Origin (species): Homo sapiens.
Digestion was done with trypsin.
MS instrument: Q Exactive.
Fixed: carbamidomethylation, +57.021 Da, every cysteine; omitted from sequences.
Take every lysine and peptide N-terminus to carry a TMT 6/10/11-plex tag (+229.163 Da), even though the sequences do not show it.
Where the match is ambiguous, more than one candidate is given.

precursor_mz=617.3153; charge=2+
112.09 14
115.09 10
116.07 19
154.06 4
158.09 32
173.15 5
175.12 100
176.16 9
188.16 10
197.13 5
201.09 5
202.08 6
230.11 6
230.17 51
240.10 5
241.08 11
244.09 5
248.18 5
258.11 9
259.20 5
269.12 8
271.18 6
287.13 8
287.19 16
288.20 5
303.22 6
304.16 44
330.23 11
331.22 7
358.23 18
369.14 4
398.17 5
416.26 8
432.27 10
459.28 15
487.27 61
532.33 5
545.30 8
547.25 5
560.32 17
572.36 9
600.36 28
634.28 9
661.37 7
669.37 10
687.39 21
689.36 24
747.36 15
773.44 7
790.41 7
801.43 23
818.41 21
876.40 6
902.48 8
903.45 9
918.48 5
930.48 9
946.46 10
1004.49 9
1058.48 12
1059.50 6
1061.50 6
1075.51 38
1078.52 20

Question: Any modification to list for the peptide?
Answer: No.

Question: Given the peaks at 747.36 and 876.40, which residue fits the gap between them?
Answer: It works out to 129.04, which fits glutamate (E) (residue mass 129.04).

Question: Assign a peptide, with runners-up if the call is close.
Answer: GAELSNEER, probability 99%

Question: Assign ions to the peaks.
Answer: 175.12 is y1; 487.27 is b3; 230.17 is tag ion; 304.16 is y2; 158.09 is y1-NH3; 600.36 is b4; 801.43 is b6; 687.39 is b5; 358.23 is b2; 287.19 is b1; 747.36 is y6; 459.28 is a3; 112.09 is imm(R-NH3); 330.23 is a2; 669.37 is b5-H2O; 572.36 is a4; 634.28 is y5; 930.48 is b7; 902.48 is a7; 287.13 is y2-NH3; 773.44 is a6; 876.40 is y7; 202.08 is int SN; 259.20 is a1; 201.09 is int AE; 547.25 is y4; 244.09 is int NE

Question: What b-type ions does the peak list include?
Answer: b1, b2, b3, b4, b5, b6 and b7.

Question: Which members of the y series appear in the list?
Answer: y1, y2, y4, y5, y6 and y7.

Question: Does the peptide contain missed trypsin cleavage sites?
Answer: Missed cleavages: none.